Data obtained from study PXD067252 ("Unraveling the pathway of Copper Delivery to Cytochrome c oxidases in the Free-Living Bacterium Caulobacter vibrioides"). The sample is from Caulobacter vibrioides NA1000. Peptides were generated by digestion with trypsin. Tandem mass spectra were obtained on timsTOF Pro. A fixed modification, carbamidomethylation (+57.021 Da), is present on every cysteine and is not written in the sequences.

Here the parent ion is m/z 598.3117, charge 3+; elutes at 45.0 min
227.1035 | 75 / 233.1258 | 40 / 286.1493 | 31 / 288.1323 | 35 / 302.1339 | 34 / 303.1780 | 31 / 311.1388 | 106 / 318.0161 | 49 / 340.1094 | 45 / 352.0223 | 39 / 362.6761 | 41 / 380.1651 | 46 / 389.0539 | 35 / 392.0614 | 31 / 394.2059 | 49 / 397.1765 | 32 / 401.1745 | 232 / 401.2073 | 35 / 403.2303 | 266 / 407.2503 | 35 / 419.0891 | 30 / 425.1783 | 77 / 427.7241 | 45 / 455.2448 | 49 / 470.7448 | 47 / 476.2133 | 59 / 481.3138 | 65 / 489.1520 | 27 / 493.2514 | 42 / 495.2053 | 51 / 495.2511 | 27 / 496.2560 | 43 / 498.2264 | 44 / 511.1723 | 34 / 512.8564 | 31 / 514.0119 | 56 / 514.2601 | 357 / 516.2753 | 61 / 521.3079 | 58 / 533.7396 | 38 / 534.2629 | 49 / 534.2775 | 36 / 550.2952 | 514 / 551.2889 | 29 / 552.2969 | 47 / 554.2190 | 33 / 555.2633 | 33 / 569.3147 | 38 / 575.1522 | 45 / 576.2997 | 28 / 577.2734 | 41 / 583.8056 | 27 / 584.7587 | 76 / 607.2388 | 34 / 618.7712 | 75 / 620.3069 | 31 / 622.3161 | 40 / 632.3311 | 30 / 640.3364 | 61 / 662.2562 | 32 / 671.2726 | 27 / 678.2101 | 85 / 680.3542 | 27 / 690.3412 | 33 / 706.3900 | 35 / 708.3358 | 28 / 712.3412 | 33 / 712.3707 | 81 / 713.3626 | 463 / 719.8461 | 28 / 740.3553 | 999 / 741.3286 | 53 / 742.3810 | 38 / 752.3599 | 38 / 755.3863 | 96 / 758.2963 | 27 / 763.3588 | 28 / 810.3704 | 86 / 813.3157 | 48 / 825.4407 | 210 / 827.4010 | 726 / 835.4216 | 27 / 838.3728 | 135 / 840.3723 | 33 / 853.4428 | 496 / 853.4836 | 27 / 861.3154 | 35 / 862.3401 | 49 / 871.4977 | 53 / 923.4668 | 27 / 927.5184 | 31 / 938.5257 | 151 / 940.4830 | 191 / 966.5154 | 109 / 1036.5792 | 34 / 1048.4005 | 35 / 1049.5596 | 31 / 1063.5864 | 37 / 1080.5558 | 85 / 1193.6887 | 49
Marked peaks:
  227.1035 internal PE
  286.1493 b2
  311.1388 internal YF
  401.1745 b3
  403.2303 y3
  425.1783 internal NYF
  470.7448 y7^2
  496.2560 b4-H2O
  514.2601 b4
  550.2952 y4
  622.3161 b10^2
  640.3364 y10^2
  713.3626 y5
  740.3553 b6
  810.3704 y6-NH3
  825.4407 a7
  827.4010 y6
  835.4216 b7-H2O
  853.4428 b7
  923.4668 y7-NH3
  938.5257 a8
  940.4830 y7
  966.5154 b8
  1080.5558 b9
Best match: REDIPELINYFVER
Conf.: 99%
Modifications: none; Chemical formula: C81H125N21O25; From protein: Nitrogen assimilation regulatory protein ntrX (ntrX, A0A0H3C963); Organism: Caulobacter vibrioides